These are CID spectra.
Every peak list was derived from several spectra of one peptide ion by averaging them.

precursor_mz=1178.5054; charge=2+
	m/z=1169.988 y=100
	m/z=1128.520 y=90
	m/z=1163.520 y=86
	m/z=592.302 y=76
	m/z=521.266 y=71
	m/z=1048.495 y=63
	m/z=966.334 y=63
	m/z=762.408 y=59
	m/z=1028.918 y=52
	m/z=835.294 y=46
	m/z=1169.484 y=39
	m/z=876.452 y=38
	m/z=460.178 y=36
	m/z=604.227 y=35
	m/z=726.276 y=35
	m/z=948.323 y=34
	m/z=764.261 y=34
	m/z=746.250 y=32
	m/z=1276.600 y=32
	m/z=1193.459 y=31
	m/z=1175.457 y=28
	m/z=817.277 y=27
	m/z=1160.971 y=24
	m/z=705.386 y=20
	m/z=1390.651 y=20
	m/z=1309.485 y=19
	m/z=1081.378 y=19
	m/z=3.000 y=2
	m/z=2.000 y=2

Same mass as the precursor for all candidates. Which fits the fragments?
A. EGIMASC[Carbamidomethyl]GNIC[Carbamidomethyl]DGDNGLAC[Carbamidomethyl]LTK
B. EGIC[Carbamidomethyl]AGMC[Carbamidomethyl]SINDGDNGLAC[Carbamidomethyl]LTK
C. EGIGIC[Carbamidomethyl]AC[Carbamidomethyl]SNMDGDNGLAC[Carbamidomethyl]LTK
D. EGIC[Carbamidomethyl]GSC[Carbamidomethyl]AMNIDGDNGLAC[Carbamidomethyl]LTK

D: EGIC[Carbamidomethyl]GSC[Carbamidomethyl]AMNIDGDNGLAC[Carbamidomethyl]LTK. Matching b and y ions: 9 for A, 12 for B, 9 for C and 16 for D.

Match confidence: near certain, 99%
Fragment matches:
b4+	460.178
y4+	521.266
y5+	592.302
b6+	604.227
y6+	705.386
b7-H2O+	746.250
y7+	762.408
b7+	764.261
b8-H2O+	817.277
b8+	835.294
y8+	876.452
b9-H2O+	948.323
b9+	966.334
y19++	1028.918
y10+	1048.495
y11+	1163.520
precursor-H2O++	1169.484
precursor-NH3++	1169.988
b11-H2O+	1175.457
b11+	1193.459
y12+	1276.600
y13+	1390.651